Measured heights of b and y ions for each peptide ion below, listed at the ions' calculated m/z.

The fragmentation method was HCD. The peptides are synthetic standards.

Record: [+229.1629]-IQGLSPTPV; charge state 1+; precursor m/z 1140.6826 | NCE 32
926.551 : 340 b7+
825.503 : 30 b6+
798.436 : 30 y8+
728.450 : 1000 b5+
641.418 : 710 b4+
528.334 : 370 b3+
500.271 : 30 y5+
471.313 : 300 b2+
413.239 : 60 y4+
343.254 : 270 b1+
316.187 : 20 y3+
215.139 : 240 y2+

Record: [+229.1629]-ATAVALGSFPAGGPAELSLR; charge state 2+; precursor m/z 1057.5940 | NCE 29
1940.069 : 40 b19+
1826.985 : 20 b18+
1813.981 : 160 y19+
1739.953 : 30 b17+
1712.933 : 140 y18+
1641.896 : 230 y17+
1626.869 : 70 b16+
1542.828 : 630 y16+
1497.826 : 20 b15+
1471.790 : 450 y15+
1358.706 : 910 y14+
1329.736 : 70 b13+
1301.685 : 270 y13+
1272.715 : 50 b12+
1215.693 : 190 b11+
1214.653 : 280 y12+
1144.656 : 10 b10+
1067.584 : 1000 y11+
1047.604 : 380 b9+
970.532 : 70 y10+
900.535 : 410 b8+
899.495 : 160 y9+
842.473 : 80 y8+
813.503 : 300 b7+
785.452 : 80 y7+
756.482 : 750 b6+
688.399 : 10 y6+
643.398 : 860 b5+
617.362 : 30 y5+
572.361 : 850 b4+
534.296 : 10 y11++
488.319 : 220 y4+
473.292 : 530 b3+
402.255 : 260 b2+
375.235 : 60 y3+
301.207 : 300 b1+
288.203 : 40 y2+
175.119 : 160 y1+

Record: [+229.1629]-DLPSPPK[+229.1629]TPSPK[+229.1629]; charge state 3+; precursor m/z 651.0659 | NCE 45
1212.772 : 10 y7+
758.461 : 70 y5+
747.458 : 30 y10++
739.419 : 10 b5+
698.932 : 10 y9++
657.413 : 250 y4+
655.416 : 140 y8++
642.366 : 160 b4+
606.889 : 60 y7++
597.368 : 50 b7++
560.361 : 70 y3+
558.363 : 10 y6++
555.334 : 80 b3+
473.328 : 480 y2+
458.281 : 350 b2+
376.276 : 220 y1+
345.197 : 1000 b1+

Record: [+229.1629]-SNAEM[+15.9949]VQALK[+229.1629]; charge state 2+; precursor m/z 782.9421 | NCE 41
1189.608 : 10 b9+
1076.524 : 30 b8+
1005.487 : 40 b7+
877.429 : 40 b6+
787.524 : 180 y5+
778.360 : 140 b5+
688.456 : 330 y4+
631.325 : 980 b4+
560.397 : 490 y3+
502.282 : 480 b3+
489.360 : 460 y2+
431.245 : 520 b2+
376.276 : 1000 y1+
317.202 : 390 b1+

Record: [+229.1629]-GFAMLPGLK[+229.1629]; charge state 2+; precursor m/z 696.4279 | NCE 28
1105.664 : 20 y8+
1016.580 : 60 b8+
958.596 : 80 y7+
903.496 : 40 b7+
887.559 : 70 y6+
846.474 : 20 b6+
756.518 : 160 y5+
749.422 : 730 b5+
643.434 : 1000 y4+
636.338 : 310 b4+
546.381 : 60 y3+
505.297 : 130 b3+
489.360 : 40 y2+
434.260 : 130 b2+
376.276 : 190 y1+
287.192 : 50 b1+

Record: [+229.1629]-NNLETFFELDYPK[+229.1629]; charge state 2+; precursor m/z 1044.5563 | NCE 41
1224.610 : 40 b8+
1095.567 : 50 b7+
948.499 : 120 b6+
864.503 : 50 y5+
801.430 : 230 b5+
751.419 : 60 y4+
700.383 : 400 b4+
636.392 : 350 y3+
571.340 : 270 b3+
473.328 : 1000 y2+
458.256 : 470 b2+
376.276 : 570 y1+
344.213 : 290 b1+

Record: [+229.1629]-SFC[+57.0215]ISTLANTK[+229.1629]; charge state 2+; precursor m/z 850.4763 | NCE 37
1383.750 : 130 y10+
1324.677 : 40 b10+
1236.682 : 140 y9+
1223.629 : 140 b9+
1109.586 : 260 b8+
1076.651 : 140 y8+
1038.549 : 340 b7+
963.567 : 510 y7+
925.465 : 360 b6+
876.535 : 210 y6+
824.417 : 320 b5+
775.488 : 210 y5+
737.385 : 350 b4+
662.403 : 640 y4+
624.301 : 740 b3+
591.366 : 370 y3+
477.323 : 330 y2+
464.271 : 300 b2+
376.276 : 1000 y1+
317.202 : 490 b1+

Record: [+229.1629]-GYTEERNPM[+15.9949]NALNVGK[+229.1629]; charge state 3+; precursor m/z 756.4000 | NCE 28
868.417 : 200 b13++
811.396 : 400 b12++
809.388 : 200 b5+
794.427 : 800 y12++
759.493 : 600 y5+
729.906 : 400 y11++
680.345 : 800 b4+
646.409 : 800 y4+
540.270 : 800 b7++
532.366 : 400 y3+
483.248 : 400 b6++
433.297 : 1000 y2+
376.276 : 200 y1+

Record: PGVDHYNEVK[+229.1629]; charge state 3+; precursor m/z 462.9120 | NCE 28
912.385 : 80 b8+
881.493 : 210 y5+
783.342 : 30 b7+
718.430 : 450 y4+
669.299 : 60 b6+
645.338 : 460 y9++
616.827 : 60 y8++
604.387 : 280 y3+
567.293 : 90 y7++
509.780 : 120 y6++
506.236 : 400 b5+
475.344 : 510 y2+
456.696 : 200 b8++
441.250 : 70 y5++
392.175 : 210 b7++
376.276 : 1000 y1+
369.177 : 100 b4+
335.153 : 80 b6++
254.150 : 20 b3+
253.622 : 120 b5++
155.081 : 120 b2+

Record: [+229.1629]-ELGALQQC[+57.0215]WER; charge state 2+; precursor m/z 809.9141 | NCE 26
778.330 : 130 y5+
713.440 : 460 b5+
650.271 : 100 y4+
600.355 : 540 b4+
529.318 : 260 b3+
490.241 : 100 y3+
472.297 : 430 b2+
359.213 : 1000 b1+
304.162 : 80 y2+
175.119 : 690 y1+

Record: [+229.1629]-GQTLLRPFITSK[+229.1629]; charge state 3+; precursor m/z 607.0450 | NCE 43
921.561 : 460 y6+
898.567 : 30 b6+
824.508 : 200 y5+
766.972 : 40 y11++
742.466 : 340 b5+
722.430 : 40 b11++
702.942 : 50 y10++
678.914 : 20 b10++
677.440 : 350 y4+
652.419 : 40 y9++
629.382 : 920 b4+
628.390 : 80 b9++
595.877 : 30 y8++
571.848 : 70 b8++
564.355 : 900 y3+
539.335 : 50 y7++
516.298 : 1000 b3+
463.308 : 770 y2+
461.284 : 30 y6++
449.787 : 380 b6++
415.250 : 480 b2+
376.276 : 640 y1+
287.192 : 380 b1+

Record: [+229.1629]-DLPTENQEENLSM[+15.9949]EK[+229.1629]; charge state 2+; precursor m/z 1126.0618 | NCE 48
899.467 : 20 b6+
785.424 : 30 b5+
656.382 : 30 b4+
555.334 : 30 b3+
505.318 : 40 y2+
458.281 : 190 b2+
376.276 : 120 y1+
345.197 : 1000 b1+

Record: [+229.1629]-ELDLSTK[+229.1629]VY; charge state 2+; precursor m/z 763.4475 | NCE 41
1167.682 : 50 y8+
1054.598 : 70 y7+
939.571 : 150 y6+
888.488 : 100 b6+
826.487 : 140 y5+
787.440 : 220 b5+
739.455 : 110 y4+
700.408 : 260 b4+
672.911 : 30 b8++
638.407 : 110 y3+
623.376 : 110 b7++
587.324 : 1000 b3+
472.297 : 170 b2+
359.213 : 470 b1+

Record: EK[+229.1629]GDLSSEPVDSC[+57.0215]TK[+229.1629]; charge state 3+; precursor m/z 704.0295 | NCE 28
1075.547 : 375 b8+
1035.534 : 375 y7+
946.504 : 62 b7+
938.481 : 62 y6+
859.472 : 62 b6+
839.413 : 375 y5+
772.440 : 62 b5+
724.386 : 250 y4+
659.356 : 125 b4+
637.354 : 188 y3+
636.338 : 62 b10++
586.803 : 62 b9++
538.277 : 125 b8++
518.271 : 1000 y7++
477.323 : 188 y2+
376.276 : 188 y1+